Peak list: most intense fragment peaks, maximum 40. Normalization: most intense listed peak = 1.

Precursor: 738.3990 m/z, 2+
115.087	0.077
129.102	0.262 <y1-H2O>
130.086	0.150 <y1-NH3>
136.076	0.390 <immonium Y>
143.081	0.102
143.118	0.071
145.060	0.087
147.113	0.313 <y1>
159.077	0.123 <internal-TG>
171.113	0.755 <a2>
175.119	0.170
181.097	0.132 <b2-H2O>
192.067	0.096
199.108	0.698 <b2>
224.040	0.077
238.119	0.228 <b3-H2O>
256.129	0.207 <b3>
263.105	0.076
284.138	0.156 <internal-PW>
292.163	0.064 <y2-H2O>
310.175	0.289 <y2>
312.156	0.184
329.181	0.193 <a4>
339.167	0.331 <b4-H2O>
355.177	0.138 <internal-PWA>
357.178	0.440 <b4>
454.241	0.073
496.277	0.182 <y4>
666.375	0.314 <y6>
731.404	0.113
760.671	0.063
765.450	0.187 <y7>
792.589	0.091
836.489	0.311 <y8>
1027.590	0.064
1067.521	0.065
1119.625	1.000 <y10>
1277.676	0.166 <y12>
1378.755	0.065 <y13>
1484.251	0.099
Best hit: PTGTPWAVGLSVYK
Probability correct: 0.99
Next best: n/a
Chemical formula: C70H106N16O19 | Theoretical neutral mass: 1474.7820 Da | Explained intensity: 82% | From protein: Cell wall-binding protein YqgA (yqgA, P54484) | Location: 113-126

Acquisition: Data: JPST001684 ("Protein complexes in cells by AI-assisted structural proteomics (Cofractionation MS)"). Organism(s): Bacillus subtilis subsp. subtilis str. 168. Enzymatic digestion was performed using trypsin. For these measurements the instrument was Q Exactive.